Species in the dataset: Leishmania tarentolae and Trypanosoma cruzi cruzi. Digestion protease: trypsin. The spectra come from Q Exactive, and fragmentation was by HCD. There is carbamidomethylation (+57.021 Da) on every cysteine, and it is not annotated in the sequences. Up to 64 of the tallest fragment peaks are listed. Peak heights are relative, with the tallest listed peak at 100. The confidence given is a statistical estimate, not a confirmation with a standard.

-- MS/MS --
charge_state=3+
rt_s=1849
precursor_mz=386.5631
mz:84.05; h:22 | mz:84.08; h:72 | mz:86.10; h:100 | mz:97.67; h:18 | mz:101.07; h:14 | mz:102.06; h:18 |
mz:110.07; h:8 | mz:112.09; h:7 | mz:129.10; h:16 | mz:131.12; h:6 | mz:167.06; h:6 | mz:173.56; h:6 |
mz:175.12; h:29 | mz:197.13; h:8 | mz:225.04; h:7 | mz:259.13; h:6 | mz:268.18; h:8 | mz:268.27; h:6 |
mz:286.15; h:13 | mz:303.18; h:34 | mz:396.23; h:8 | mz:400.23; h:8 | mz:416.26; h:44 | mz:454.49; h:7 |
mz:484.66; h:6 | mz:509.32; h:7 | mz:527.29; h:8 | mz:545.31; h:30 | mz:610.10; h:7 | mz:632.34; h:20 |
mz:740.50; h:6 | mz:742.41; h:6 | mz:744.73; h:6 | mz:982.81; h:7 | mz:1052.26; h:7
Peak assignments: 175.12 y1, 303.18 y2, 416.26 y3, 545.31 y4, 632.34 y5, 742.41 b6, 286.15 y2-NH3, 527.29 y4-H2O, 268.18 b2-NH3, 396.23 b3-NH3, 509.32 b4-NH3, 84.05 immonium E-H2O, 84.08 immonium K-NH3, 86.10 immonium L/I, 101.07 immonium Q, 102.06 immonium E, 112.09 immonium R-NH3
Assignment: KRQLSELQR 99%
Formula: C48H88N18O15 | Precursor error: -0.2 ppm | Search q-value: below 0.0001 | Residues whose order the peaks leave open: K1-L4